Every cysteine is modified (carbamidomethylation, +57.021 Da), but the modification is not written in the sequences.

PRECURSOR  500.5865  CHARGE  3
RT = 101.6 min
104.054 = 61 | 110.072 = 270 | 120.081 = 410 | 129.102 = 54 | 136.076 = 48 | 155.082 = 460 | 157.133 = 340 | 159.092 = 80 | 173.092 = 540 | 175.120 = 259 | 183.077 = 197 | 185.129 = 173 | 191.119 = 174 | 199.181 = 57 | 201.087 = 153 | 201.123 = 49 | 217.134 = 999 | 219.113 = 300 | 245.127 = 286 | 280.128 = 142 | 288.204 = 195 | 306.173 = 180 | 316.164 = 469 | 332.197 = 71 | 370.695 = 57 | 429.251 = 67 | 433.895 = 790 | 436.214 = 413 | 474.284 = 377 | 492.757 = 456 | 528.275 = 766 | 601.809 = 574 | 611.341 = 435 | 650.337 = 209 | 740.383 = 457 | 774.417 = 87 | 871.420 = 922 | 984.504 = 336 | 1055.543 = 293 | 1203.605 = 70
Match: EAPFAIMEHWLR, probability 99%
Modifications: none
Formula: C70H102N18O17S
Monoisotopic mass: 1498.7391 Da
Mass error: -1.0 ppm
Order not fixed by the main ion series: E1-A2
Ion assignments: M immonium 104.054; H immonium 110.072; F immonium 120.081; internal AI-CO 157.133; W immonium 159.092; a2 173.092; y1 175.120; b2-H2O 183.077; internal AI 185.129; internal FA-CO 191.119; b2 201.087; internal PF-CO 217.134; internal FA 219.113; internal PF 245.127; b3-H2O 280.128; y2 288.204; y4(2+) 306.173; internal APF 316.164; internal FAI 332.197; y5(2+) 370.695; internal PFAI 429.251; y10(3+) 433.895; y6(2+) 436.214; y3 474.284; y7(2+) 492.757; y8(2+) 528.275; y9(2+) 601.809; y4 611.341; y10(2+) 650.337; y5 740.383; y6 871.420; y7 984.504; y8 1055.543

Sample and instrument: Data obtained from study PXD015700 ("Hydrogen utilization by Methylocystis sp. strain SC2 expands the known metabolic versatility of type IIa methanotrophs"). Sample organism: Methylocystis hydrogenophila. The sample: strain: SC2; material: cells. Proteins were proteolysed with trypsin. Which instrument? Q Exactive.